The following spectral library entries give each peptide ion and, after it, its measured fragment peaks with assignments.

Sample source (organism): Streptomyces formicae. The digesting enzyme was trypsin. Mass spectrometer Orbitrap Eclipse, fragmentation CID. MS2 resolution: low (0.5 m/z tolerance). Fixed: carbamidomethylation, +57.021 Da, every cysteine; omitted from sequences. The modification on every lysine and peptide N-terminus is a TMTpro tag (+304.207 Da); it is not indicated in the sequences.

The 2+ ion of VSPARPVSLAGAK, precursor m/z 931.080
376.2 <7> (a1)
404.2 <10> (b1)
451.3 <15> (y1)
491.2 <12> (b2)
522.3 <5> (y2)
579.4 <16> (y3)
650.5 <8> (y4)
729.7 <5>
745.2 <6>
763.6 <4> (y5)
764.5 <5>
773.4 <4>
779.0 <6>
807.5 <6>
815.4 <24> (b5)
816.4 <5> (b5 13C)
841.9 <6>
850.5 <17> (y6)
901.3 <11>
907.8 <6>
913.5 <4>
916.1 <6>
922.0 <6> (prec-H2O(2+))
922.4 <12>
983.8 <4>
1011.5 <5> (b7)
1046.6 <18> (y8)
1098.6 <5> (b8)
1202.7 <6> (y9)
1211.7 <14> (b9)
1282.8 <34> (b10)
1283.7 <6> (b10 13C)
1353.8 <5> (y11-NH3)
1370.8 <22> (y11)
1382.8 <10> (a12)
1410.9 <21> (b12)
1411.7 <7>
1427.9 <5>
1440.9 <8> (y12-NH3)
1457.8 <31> (y12)
1458.7 <6> (y12 13C)
1557.0 <10>
1628.9 <12>
1631.9 <18>
1682.9 <12>
1684.0 <10>
1685.9 <6>
1687.0 <8>
1687.9 <4>
1700.0 <100>
1700.5 <7>
1701.0 <80>
1701.9 <47>
1702.3 <7>
1703.0 <35>
1704.0 <46>
1704.4 <7>
1705.1 <32>
1706.0 <60>
1706.9 <23>
1707.5 <4>
1728.9 <5>
1731.0 <8>
1732.0 <4>
Match confidence: 0.99

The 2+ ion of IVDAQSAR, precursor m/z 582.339
175.0 <2>
230.2 <3>
246.2 <1> (y2)
305.1 <3>
316.2 <2> (y3-NH3)
352.2 <2>
390.3 <3> (a1)
418.3 <17> (b1)
450.7 <7>
461.2 <1>
486.2 <1>
517.4 <7> (b2)
532.3 <100> (y5)
533.0 <6>
533.3 <3>
534.2 <2>
546.8 <1>
547.3 <4>
555.8 <5>
556.3 <3>
556.9 <1>
557.3 <3>
558.2 <2>
561.2 <3>
564.4 <3>
564.8 <2>
567.3 <2>
571.4 <1>
573.3 <11> (prec-H2O(2+))
573.8 <6>
631.4 <1>
632.4 <93> (b3)
633.4 <4> (b3 13C)
647.3 <4> (y6)
703.4 <4> (b4)
723.2 <1>
723.7 <1>
746.5 <17> (y7)
796.1 <1>
831.5 <8> (b5)
859.4 <3>
900.4 <1>
918.5 <4> (b6)
934.5 <8>
971.6 <3> (b7-H2O)
985.4 <1>
989.6 <6> (b7)
990.5 <1> (b7 13C)
991.5 <2>
1002.5 <10>
1003.6 <24>
1004.5 <8>
1005.5 <12>
1006.6 <29>
1007.6 <24>
1008.5 <25>
1009.6 <19>
1010.2 <2>
1010.6 <1>
1032.5 <1>
1033.6 <1>
1034.6 <1>
1035.6 <1>
1036.5 <1>
Match confidence: 0.99

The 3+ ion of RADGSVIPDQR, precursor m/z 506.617
285.1 <2>
286.2 <3> (y2-NH3)
302.8 <2>
303.2 <43> (y2)
304.1 <4>
324.2 <11> (b3(2+))
324.6 <2>
338.2 <1>
445.7 <2> (b6(2+))
454.7 <7>
458.6 <3>
459.0 <2>
471.7 <2>
480.6 <4>
488.3 <3>
488.8 <2>
489.8 <3>
491.4 <2>
492.0 <2>
497.8 <3>
500.9 <1>
515.3 <1>
576.2 <2>
608.0 <5>
608.4 <100> (b9(2+))
608.9 <32>
609.3 <2>
609.6 <1>
632.9 <5>
672.4 <2>
679.4 <1>
680.8 <2>
681.4 <9>
681.9 <5>
682.4 <1>
871.5 <5> (y8)
872.5 <2>
Match confidence: 0.99

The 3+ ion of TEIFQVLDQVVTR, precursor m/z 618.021
276.1 <40> (y2)
277.1 <4>
328.2 <2>
357.1 <3> (y3-H2O)
375.2 <29> (y3)
376.1 <4> (y3 13C)
389.2 <3>
398.2 <16> (b4(2+))
398.7 <3>
406.9 <3>
415.8 <4> (y7(2+))
456.3 <3>
462.2 <32> (b5(2+))
462.8 <9>
465.3 <5> (y8(2+))
474.3 <12> (y4)
497.8 <3>
511.3 <7>
511.8 <100> (b6(2+))
512.3 <26>
512.8 <2>
520.8 <3>
529.3 <7> (y9(2+))
529.8 <3>
535.3 <3> (b2)
568.3 <49> (b7(2+))
568.8 <13>
600.4 <2>
602.3 <11> (y5)
602.8 <2>
603.2 <5>
606.1 <53>
648.4 <32> (b3)
649.3 <5> (b3 13C)
689.8 <9> (b9(2+))
690.3 <6>
699.3 <2> (y6-H2O)
700.3 <2>
716.9 <3>
717.4 <51> (y6)
718.3 <14> (y6 13C)
725.5 <2>
730.3 <3>
730.9 <2>
738.9 <3>
739.3 <60> (b10(2+))
739.9 <43>
788.5 <2>
788.9 <62> (b11(2+))
789.4 <46>
795.4 <13> (b4)
812.5 <3>
813.3 <3>
830.1 <3>
830.5 <58> (y7)
831.5 <15> (y7 13C)
839.4 <33> (b12(2+))
840.0 <15>
923.5 <18> (b5)
924.5 <7> (b5 13C)
929.5 <16> (y8)
930.6 <7> (y8 13C)
1022.6 <9> (b6)
1023.6 <5> (b6 13C)
Match confidence: 0.99

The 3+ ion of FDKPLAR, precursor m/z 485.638
158.1 <2>
175.1 <6> (y1)
229.1 <2>
230.1 <3>
305.2 <1>
323.3 <2>
365.8 <1>
366.2 <3>
421.4 <2>
433.2 <3>
435.7 <2>
436.2 <2>
439.3 <2> (y4-NH3)
444.3 <5>
444.7 <100> (y5(2+))
445.3 <29>
451.0 <2>
451.3 <6>
452.2 <4>
456.2 <7> (y4)
458.9 <4>
459.2 <5>
459.5 <2>
464.8 <4>
470.9 <3>
471.4 <4>
476.8 <4>
479.7 <12> (prec-H2O(3+))
500.3 <20> (b3(2+))
501.0 <3>
502.3 <3> (y6(2+))
525.9 <1>
566.3 <2>
567.3 <58> (b2)
568.0 <3>
568.3 <6>
576.4 <1>
591.3 <2>
591.8 <3>
593.1 <2>
605.4 <21> (b5(2+))
613.4 <9>
640.4 <6>
640.9 <29> (b6(2+))
641.4 <15>
641.8 <5>
647.4 <14>
647.9 <52>
648.4 <21>
648.8 <30>
649.3 <61>
649.9 <70>
650.4 <90>
650.9 <77>
651.4 <11>
662.4 <6>
662.9 <5>
663.8 <11>
664.4 <7>
664.9 <6>
733.5 <2>
1142.5 <2>
1144.7 <2>
1146.5 <1>
Match confidence: 0.99